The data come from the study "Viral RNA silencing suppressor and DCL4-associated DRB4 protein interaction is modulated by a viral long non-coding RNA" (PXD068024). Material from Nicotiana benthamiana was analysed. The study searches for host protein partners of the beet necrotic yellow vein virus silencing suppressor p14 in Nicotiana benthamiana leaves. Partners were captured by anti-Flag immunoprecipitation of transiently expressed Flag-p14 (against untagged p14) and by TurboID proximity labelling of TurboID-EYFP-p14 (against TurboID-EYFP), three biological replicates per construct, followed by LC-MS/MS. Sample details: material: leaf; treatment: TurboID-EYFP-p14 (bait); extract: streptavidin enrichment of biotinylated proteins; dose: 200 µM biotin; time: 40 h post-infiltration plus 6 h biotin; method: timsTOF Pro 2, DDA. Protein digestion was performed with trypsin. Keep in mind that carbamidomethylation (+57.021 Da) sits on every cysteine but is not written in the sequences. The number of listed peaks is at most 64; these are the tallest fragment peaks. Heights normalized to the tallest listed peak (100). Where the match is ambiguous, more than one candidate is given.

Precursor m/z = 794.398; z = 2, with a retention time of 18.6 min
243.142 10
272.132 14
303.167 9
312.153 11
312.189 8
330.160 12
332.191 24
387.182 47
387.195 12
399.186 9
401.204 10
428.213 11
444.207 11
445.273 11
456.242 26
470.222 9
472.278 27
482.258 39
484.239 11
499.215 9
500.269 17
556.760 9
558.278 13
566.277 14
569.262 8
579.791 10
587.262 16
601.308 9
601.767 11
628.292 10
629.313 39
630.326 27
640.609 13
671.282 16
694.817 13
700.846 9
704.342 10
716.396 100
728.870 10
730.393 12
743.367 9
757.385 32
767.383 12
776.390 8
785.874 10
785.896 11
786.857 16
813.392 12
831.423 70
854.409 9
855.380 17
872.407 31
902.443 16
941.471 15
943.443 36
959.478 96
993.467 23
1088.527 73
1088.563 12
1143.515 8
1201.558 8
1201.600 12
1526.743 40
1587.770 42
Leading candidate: AVDTLEGADPSSLANK
ID confidence: very strong
Other candidates: -
Modifications: none
Intensity explained: 55%
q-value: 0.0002
Residues the ladder does not order: A1-T4, P10-S12, A14-K16
Ion assignments: 716.396 is y7, 959.478 is y10, 1088.527 is y11, 831.423 is y8, 387.182 is b4, 482.258 is b5-H2O, 629.313 is b6, 757.385 is b8, 872.407 is b9, 472.278 is a5, 456.242 is int(PSSLA), 332.191 is y3, 500.269 is b5, 902.443 is y9, 941.471 is y10-H2O, 1201.600 is y12, 445.273 is y4, 401.204 is int(TLEG), 785.874 is precursor-NH3(2+), 601.308 is y12(2+), 1143.515 is b12